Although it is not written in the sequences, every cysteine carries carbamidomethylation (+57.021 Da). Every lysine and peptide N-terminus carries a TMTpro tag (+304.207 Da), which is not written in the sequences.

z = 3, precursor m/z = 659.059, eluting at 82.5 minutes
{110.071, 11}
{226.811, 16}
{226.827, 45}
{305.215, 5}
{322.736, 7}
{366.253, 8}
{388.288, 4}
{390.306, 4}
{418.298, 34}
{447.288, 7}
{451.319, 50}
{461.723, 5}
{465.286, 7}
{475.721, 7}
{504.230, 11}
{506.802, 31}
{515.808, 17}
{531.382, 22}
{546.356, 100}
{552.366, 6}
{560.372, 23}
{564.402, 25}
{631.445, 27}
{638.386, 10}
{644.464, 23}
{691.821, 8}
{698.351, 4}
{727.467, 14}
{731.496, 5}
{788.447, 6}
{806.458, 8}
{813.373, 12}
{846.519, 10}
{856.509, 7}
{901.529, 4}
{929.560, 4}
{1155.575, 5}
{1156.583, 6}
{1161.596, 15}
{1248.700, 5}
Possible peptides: {"LIISDTTAEYLK": "secure"}
Mods: only the fixed ones; Chemical formula: C78[13C]14H153N15[15N]4O27; Calculated mass: 1974.1534 Da; Explained intensity: 34%; Cleavages seen: 9 of 11; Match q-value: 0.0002; Source protein: Cell shape-determining protein MreB (mreB, Q6MMA0); Protein positions: 209-220; Species: Bdellovibrio bacteriovorus
Ions assigned: tag ion at 305.215 | a1 at 390.306 | b1 at 418.298 | y1 at 451.319 | b2 at 531.382 | y2 at 564.402 | b3 at 644.464 | y3 at 727.467 | b4 at 731.496 | b5 at 846.519 | y4 at 856.509 | b6-H2O at 929.560 | b9 at 1248.700

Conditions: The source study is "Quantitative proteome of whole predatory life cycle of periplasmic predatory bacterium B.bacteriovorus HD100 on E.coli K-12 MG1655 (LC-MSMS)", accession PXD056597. Derived from Bdellovibrio bacteriovorus HD100. The sample: strain: HD100 and K-12 MG1655; material: cell pellet; genotype: wild type; medium: Ca/HEPES buffer. The digesting enzyme was trypsin. Mass spectrometer: Orbitrap Fusion Lumos.